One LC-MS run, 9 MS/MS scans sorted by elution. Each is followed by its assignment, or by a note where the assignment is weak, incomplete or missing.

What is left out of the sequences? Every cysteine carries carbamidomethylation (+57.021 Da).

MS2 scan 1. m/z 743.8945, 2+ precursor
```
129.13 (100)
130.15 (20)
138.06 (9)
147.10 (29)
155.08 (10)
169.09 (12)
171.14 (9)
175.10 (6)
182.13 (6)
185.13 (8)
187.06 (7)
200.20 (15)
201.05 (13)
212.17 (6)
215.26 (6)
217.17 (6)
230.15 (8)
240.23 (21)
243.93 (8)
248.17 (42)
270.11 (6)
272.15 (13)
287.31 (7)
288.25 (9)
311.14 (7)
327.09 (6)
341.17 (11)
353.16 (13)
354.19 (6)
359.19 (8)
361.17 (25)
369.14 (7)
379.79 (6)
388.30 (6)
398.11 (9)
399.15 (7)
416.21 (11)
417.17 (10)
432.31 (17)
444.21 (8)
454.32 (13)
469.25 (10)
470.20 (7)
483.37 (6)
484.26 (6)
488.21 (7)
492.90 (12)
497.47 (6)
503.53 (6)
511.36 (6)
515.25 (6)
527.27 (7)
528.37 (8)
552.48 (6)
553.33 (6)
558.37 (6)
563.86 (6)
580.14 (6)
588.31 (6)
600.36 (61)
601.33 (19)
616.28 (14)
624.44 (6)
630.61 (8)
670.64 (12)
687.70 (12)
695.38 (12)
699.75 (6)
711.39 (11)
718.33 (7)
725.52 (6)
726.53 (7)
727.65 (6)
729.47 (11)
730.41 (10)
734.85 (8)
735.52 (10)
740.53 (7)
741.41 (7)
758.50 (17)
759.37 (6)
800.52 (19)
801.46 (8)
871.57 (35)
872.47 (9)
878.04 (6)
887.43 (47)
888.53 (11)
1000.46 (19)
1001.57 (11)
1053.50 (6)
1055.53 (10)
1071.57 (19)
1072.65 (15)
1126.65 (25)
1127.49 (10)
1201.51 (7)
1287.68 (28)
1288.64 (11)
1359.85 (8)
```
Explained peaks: 129.13 [y1-H2O] | 147.10 [y1] | 182.13 [b2-H2O] | 200.20 [b2] | 230.15 [y2-H2O] | 248.17 [y2] | 270.11 [b3-NH3] | 287.31 [b3] | 361.17 [y3] | 388.30 [a4] | 416.21 [b4] | 432.31 [y4] | 444.21 [b9++] | 469.25 [b5-H2O] | 492.90 [b10++] | 588.31 [a6] | 600.36 [y6] | 601.33 [y6 isotope] | 616.28 [b6] | 711.39 [y7-H2O] | 729.47 [y7] | 734.85 [parent-H2O++] | 740.53 [b8-H2O] | 741.41 [b8-NH3] | 758.50 [b8] | 759.37 [b8 isotope] | 800.52 [y8] | 801.46 [y8 isotope] | 871.57 [y9] | 872.47 [y9 isotope] | 887.43 [b9] | 888.53 [b9 isotope] | 1000.46 [y10] | 1001.57 [y10 isotope] | 1053.50 [y11-H2O] | 1055.53 [b11] | 1071.57 [y11] | 1072.65 [y11 isotope] | 1126.65 [b12] | 1127.49 [b12 isotope] | 1287.68 [y13] | 1288.64 [y13 isotope]
Leading candidate: KASEAEAAEPAALTK - 99%
PTMs: none
Monoisotopic mass: 1485.7675 Da
Precursor error: +4.7 ppm
Explained intensity: 61%
Bond coverage: 13 of 14
Species: Sus scrofa

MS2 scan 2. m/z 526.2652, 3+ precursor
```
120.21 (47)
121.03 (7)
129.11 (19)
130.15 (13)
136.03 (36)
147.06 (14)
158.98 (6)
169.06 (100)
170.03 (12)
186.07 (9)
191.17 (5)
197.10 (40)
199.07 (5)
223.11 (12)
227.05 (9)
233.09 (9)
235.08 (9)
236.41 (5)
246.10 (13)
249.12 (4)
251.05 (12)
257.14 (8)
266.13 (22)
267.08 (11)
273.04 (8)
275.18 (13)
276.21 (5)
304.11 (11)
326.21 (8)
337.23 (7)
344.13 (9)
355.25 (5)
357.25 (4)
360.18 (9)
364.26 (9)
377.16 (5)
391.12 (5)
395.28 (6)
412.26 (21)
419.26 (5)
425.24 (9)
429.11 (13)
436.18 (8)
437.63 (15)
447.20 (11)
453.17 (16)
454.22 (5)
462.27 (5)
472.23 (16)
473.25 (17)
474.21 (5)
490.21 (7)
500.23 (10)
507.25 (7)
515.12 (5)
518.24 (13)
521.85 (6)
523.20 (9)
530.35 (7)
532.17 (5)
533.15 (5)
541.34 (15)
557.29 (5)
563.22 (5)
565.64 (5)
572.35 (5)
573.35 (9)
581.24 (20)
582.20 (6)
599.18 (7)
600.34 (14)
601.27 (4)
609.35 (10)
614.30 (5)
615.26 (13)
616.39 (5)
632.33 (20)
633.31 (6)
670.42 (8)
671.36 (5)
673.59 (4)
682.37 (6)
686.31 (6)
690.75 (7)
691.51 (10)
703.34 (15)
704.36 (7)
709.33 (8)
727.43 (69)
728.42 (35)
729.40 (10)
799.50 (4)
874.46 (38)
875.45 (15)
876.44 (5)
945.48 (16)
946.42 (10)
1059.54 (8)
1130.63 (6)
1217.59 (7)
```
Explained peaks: 120.21 [imm F] | 129.11 [y1-H2O] | 136.03 [imm Y] | 147.06 [y1] | 169.06 [a2] | 197.10 [b2] | 275.18 [y2] | 360.18 [b3] | 364.26 [y6++] | 395.28 [y3-NH3] | 412.26 [y3] | 419.26 [a4] | 437.63 [y7++] | 447.20 [b4] | 473.25 [y8++] | 500.23 [b5-H2O] | 518.24 [b5] | 530.35 [y9++] | 541.34 [y4] | 600.34 [y11-H2O++] | 609.35 [y11++] | 614.30 [b6-H2O] | 615.26 [b6-NH3] | 616.39 [b6-NH3 isotope] | 632.33 [b6] | 633.31 [b6 isotope] | 670.42 [y5] | 686.31 [b7-NH3] | 690.75 [y12++] | 703.34 [b7] | 704.36 [b7 isotope] | 709.33 [y6-H2O] | 727.43 [y6] | 728.42 [y6 isotope] | 874.46 [y7] | 875.45 [y7 isotope] | 945.48 [y8] | 946.42 [y8 isotope] | 1059.54 [y9] | 1130.63 [y10] | 1217.59 [y11]
Leading candidate: PVYSANAFGEEHKK - 99%
PTMs: none
Monoisotopic mass: 1575.7682 Da
Precursor error: +3.6 ppm
Explained intensity: 61%
Bond coverage: 12 of 13

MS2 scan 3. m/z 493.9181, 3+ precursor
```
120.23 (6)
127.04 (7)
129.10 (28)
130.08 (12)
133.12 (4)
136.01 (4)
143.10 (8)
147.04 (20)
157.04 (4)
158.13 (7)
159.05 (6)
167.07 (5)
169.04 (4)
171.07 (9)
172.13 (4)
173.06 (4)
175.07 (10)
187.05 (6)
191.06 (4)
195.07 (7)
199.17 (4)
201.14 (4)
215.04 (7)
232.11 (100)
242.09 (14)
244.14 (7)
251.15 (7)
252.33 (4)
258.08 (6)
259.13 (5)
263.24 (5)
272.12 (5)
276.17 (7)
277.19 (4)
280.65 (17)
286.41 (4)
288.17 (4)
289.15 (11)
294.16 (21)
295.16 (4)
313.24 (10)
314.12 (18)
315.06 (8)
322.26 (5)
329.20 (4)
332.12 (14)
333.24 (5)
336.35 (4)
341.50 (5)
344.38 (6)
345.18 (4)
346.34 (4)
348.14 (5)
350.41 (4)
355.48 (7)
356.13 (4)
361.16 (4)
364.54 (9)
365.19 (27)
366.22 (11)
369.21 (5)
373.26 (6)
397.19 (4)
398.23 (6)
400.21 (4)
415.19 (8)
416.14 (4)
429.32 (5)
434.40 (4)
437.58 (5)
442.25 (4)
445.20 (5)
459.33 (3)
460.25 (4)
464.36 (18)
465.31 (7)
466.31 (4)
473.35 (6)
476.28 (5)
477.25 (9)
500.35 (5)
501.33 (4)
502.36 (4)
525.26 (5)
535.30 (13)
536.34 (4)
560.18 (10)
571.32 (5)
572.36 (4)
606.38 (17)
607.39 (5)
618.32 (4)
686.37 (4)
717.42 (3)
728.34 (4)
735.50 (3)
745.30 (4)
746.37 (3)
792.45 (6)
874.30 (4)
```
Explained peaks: 129.10 [y1-H2O] | 147.04 [y1] | 195.07 [b2] | 280.65 [b5++] | 294.16 [y2] | 314.12 [b3-H2O] | 332.12 [b3] | 365.19 [y3] | 445.20 [b4] | 464.36 [y4 or b9-H2O++] | 535.30 [y5] | 536.34 [y5 isotope] | 560.18 [b5] | 606.38 [y6] | 607.39 [y6 isotope] | 745.30 [b7] | 792.45 [y8] | 874.30 [b8]
Leading candidate: GHHLDQGEAAVAFK - 99%
PTMs: none
Monoisotopic mass: 1478.7266 Da
Precursor error: +3.9 ppm
Explained intensity: 31%
Bond coverage: 11 of 13

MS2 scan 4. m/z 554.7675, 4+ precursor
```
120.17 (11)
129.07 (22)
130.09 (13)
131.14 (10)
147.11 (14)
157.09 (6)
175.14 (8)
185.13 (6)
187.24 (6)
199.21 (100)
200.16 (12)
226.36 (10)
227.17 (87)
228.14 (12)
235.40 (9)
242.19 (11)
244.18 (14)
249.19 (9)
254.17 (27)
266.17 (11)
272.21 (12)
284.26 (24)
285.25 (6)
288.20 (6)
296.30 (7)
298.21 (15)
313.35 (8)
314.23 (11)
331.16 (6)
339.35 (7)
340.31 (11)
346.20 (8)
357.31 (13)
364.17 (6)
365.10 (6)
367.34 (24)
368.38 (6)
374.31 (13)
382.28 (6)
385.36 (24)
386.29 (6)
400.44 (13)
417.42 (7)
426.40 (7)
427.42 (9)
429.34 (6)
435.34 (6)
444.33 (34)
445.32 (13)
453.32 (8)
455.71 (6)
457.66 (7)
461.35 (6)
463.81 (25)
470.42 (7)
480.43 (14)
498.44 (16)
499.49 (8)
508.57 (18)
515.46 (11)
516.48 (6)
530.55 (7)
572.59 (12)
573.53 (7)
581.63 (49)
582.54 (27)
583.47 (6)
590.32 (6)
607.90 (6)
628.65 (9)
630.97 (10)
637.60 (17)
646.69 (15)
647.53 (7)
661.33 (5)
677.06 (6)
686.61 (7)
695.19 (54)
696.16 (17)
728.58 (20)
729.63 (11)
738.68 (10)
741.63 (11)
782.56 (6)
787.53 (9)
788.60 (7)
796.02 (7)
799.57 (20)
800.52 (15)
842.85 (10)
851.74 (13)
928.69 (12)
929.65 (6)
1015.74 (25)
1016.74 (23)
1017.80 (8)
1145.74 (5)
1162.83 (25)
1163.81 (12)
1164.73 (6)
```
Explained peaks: no ion series assigned
Leading candidate: no reliable match

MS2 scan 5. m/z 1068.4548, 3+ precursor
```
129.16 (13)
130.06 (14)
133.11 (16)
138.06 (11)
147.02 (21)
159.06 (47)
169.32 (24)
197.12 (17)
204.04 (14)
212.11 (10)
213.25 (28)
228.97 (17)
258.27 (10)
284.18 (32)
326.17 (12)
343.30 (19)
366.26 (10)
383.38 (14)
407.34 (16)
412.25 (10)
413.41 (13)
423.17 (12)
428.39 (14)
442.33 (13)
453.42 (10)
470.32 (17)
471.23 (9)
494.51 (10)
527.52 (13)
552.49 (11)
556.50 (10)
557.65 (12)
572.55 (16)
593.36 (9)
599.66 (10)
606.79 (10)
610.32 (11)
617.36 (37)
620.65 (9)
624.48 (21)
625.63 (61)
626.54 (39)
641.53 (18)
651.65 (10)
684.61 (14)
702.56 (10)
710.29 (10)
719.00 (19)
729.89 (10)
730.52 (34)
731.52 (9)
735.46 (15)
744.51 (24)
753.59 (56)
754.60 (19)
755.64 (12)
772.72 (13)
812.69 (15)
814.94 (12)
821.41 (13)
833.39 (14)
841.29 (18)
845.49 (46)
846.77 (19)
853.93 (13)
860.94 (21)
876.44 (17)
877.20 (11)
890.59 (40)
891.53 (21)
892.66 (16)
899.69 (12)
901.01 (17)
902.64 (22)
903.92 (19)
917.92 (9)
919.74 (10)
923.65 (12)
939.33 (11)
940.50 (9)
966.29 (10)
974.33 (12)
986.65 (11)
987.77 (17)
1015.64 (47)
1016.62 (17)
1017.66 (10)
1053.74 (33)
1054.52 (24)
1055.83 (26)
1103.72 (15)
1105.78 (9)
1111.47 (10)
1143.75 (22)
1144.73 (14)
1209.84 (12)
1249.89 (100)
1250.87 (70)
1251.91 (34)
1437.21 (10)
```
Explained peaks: 159.06 [imm W] | 407.34 [y3] | 572.55 [b10++] | 617.36 [b5] | 624.48 [y5] | 625.63 [y10++] | 730.52 [b6] | 731.52 [b6 isotope] | 753.59 [y6] | 754.60 [y6 isotope] | 845.49 [b7] | 890.59 [y7] | 891.53 [y7 isotope] | 902.64 [b8] | 974.33 [y16++] | 1015.64 [b9] | 1016.62 [b9 isotope] | 1053.74 [y8] | 1143.75 [b10] | 1144.73 [b10 isotope] | 1249.89 [y10] | 1250.87 [y10 isotope]
Leading candidate: GFCHDLN[Deamidated]GIQGGNNPDAWPVYHEGCMEK - 95%
PTMs: deamidation on N7
Monoisotopic mass: 3202.3331 Da
Precursor error: +2.9 ppm
Explained intensity: 40%
Bond coverage: 13 of 27

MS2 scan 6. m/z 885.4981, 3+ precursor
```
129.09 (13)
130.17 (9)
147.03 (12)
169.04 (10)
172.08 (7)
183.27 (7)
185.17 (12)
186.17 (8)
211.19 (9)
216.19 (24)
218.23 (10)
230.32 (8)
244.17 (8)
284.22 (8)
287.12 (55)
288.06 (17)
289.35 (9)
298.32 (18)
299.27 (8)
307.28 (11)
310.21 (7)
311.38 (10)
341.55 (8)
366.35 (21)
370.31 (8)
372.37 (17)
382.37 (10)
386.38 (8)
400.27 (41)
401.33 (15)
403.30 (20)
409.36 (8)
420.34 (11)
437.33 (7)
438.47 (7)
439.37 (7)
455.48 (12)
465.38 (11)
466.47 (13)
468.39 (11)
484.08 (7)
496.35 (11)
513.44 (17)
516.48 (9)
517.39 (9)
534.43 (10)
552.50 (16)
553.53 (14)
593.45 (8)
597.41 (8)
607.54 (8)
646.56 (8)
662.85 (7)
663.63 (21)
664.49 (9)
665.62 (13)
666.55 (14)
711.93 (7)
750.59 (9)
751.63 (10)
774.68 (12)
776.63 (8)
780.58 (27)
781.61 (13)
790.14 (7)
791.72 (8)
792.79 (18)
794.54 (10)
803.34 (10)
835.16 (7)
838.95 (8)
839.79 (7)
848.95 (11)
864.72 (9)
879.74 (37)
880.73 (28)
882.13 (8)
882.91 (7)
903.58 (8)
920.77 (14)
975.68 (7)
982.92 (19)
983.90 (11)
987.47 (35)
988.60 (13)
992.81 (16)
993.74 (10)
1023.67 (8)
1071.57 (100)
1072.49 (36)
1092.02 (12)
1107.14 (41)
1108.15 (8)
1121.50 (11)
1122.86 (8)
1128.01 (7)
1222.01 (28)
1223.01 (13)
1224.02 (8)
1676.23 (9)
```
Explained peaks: 216.19 [b2] | 287.12 [b3] | 366.35 [y6++] | 370.31 [y3-NH3] | 382.37 [b4-H2O] | 400.27 [b4] | 401.33 [b4 isotope] | 496.35 [b5-NH3] | 513.44 [b5] | 593.45 [b6-NH3 or b13-H2O++] | 838.95 [y17++] | 882.13 [y18++] | 987.47 [y20++] | 1071.57 [y22++] | 1128.01 [y23++]
Leading candidate: SQALLPAPLSPGATKPAAPGPQDTVIR selected as M+1 - 98%
PTMs: none
Monoisotopic mass: 2652.4599 Da
Explained intensity: 27%
Bond coverage: 8 of 26

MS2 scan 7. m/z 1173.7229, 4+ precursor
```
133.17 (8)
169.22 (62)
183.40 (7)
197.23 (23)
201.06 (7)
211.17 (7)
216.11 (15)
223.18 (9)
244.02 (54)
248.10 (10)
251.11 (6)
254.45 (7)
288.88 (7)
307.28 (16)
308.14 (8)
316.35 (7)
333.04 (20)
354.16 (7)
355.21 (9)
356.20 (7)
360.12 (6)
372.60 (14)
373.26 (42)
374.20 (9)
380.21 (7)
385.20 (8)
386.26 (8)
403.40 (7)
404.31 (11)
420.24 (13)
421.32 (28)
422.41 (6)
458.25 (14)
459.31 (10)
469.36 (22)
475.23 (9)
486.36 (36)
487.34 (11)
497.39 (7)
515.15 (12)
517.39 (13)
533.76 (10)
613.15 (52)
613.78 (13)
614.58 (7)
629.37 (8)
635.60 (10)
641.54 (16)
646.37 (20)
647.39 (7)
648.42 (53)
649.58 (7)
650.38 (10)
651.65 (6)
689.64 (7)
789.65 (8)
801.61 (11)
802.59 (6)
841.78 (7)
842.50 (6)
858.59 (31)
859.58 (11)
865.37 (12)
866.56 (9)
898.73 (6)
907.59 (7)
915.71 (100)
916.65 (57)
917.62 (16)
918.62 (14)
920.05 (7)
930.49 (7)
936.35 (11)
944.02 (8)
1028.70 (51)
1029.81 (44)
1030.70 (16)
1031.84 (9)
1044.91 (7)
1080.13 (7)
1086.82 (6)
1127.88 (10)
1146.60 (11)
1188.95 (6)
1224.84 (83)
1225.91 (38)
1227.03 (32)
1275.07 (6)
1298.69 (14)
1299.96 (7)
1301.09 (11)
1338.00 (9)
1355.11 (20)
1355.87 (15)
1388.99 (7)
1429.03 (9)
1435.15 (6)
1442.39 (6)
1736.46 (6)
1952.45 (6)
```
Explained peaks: 211.17 [y3++] | 216.11 [a2] | 244.02 [b2 or b4++] | 307.28 [y2] | 355.21 [b3-H2O] | 373.26 [b3] | 374.20 [b3 isotope] | 403.40 [y3-H2O] | 404.31 [y3-NH3] | 421.32 [y3] | 422.41 [y3 isotope] | 458.25 [y8++ or a4] | 469.36 [b4-NH3] | 486.36 [b4] | 487.34 [b4 isotope] | 515.15 [y9++] | 613.15 [y11++] | 629.37 [b5-NH3] | 641.54 [y5] | 646.37 [b5] | 647.39 [b5 isotope] | 801.61 [y6] | 802.59 [y6 isotope] | 858.59 [y7] | 859.58 [y7 isotope] | 915.71 [y8] | 916.65 [y8 isotope] | 1028.70 [y9] | 1224.84 [y11] | 1225.91 [y11 isotope] | 1338.00 [y12]
Leading candidate: NEELCPLSCPPHSHYEECSYGCPMSCGDLPVLGGCGYNCK selected as M+1 - 35%; or something unlisted - 65%

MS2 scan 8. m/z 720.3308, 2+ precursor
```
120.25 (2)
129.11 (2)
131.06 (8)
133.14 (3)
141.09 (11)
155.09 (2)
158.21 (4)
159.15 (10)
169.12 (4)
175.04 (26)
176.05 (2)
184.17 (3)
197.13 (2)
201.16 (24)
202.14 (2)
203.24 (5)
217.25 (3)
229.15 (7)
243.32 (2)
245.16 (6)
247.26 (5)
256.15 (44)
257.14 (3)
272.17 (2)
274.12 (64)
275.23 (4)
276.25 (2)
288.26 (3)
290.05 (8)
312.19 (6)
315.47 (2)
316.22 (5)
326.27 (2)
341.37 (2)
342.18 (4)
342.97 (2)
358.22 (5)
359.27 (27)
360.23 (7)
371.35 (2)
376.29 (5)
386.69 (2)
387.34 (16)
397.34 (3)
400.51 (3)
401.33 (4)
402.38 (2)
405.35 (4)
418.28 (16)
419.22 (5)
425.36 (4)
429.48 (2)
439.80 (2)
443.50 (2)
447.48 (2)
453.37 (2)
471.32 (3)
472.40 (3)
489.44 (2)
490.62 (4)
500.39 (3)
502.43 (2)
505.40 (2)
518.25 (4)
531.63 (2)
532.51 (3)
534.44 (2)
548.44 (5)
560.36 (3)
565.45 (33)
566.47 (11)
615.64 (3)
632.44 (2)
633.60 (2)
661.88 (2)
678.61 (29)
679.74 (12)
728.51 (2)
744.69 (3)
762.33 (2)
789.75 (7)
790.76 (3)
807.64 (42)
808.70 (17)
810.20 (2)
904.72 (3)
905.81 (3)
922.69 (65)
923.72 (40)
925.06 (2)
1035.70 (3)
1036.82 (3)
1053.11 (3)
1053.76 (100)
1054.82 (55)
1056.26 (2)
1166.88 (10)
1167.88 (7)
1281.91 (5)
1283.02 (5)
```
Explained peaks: 141.09 [b2-H2O] | 158.21 [y1-NH3] | 159.15 [b2] | 175.04 [y1] | 256.15 [b3-H2O] | 274.12 [b3] | 290.05 [y2] | 359.27 [a4] | 387.34 [b4] | 401.33 [y3-NH3] | 418.28 [y3] | 419.22 [y3 isotope] | 500.39 [b5-H2O] | 548.44 [y4-NH3] | 565.45 [y4] | 566.47 [y4 isotope] | 678.61 [y5] | 679.74 [y5 isotope] | 762.33 [b7] | 807.64 [y6] | 808.70 [y6 isotope] | 904.72 [y7-H2O] | 922.69 [y7] | 923.72 [y7 isotope] | 1035.70 [y8-H2O] | 1053.76 [y8] | 1054.82 [y8 isotope] | 1166.88 [y9] | 1167.88 [y9 isotope]
Leading candidate: ASN[Deamidated]IMDELFQDR - 99%
PTMs: deamidation on N3
Monoisotopic mass: 1438.6398 Da
Precursor error: +5.0 ppm
Explained intensity: 74%
Bond coverage: 10 of 11

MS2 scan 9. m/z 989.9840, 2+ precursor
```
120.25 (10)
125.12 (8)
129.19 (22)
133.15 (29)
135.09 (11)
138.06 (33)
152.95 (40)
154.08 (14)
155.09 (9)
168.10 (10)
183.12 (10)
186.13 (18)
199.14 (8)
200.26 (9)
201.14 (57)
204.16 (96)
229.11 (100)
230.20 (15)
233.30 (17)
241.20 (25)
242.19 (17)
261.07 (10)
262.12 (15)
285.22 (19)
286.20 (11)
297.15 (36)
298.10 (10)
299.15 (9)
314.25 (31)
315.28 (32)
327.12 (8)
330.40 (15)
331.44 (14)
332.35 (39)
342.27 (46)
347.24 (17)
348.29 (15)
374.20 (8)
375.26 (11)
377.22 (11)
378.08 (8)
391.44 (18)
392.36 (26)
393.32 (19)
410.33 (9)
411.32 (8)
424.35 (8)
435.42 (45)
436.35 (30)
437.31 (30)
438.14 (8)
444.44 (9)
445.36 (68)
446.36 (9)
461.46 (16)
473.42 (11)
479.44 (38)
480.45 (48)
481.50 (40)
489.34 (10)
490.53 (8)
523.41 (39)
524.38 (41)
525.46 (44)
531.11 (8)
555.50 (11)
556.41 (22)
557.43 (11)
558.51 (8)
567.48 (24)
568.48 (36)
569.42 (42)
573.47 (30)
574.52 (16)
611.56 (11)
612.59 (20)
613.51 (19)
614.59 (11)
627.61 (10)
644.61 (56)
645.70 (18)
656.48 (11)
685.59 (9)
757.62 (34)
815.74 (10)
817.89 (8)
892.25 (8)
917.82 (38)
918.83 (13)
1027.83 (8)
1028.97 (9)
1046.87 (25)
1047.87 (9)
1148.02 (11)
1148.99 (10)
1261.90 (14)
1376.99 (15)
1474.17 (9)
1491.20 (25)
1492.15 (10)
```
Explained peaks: 120.25 [imm F] | 129.19 [y1-H2O] | 201.14 [a2] | 204.16 [y2] | 229.11 [b2] | 314.25 [a3 or y3-H2O] | 332.35 [y3] | 342.27 [b3] | 445.36 [y4] | 446.36 [y4 isotope] | 461.46 [a4] | 489.34 [b4] | 555.50 [y5-H2O] | 556.41 [y5-NH3] | 573.47 [y5] | 644.61 [y6] | 645.70 [y6 isotope] | 757.62 [y7] | 917.82 [y8] | 918.83 [y8 isotope] | 1046.87 [y9] | 1047.87 [y9 isotope] | 1261.90 [y11] | 1376.99 [y12]
Leading candidate: N[Deamidated]LLFNDNTECLAQLQGK - 98%
PTMs: deamidation on N1
Monoisotopic mass: 1977.9466 Da
Precursor error: +3.5 ppm
Explained intensity: 37%
Bond coverage: 13 of 16

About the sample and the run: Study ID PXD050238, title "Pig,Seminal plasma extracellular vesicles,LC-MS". The biological source of the sample is Sus scrofa domesticus. Recorded for this sample: strain: Yorkshire; material: seminal plasma extracellular vesicles; extract: ultracentrifugation-isolated vesicles, urea lysis, FASP trypsin digest. The proteins were cleaved with trypsin. Recorded with HCD fragmentation (instrument: Orbitrap Fusion). Low-resolution MS/MS; allow 0.5 m/z on fragment masses.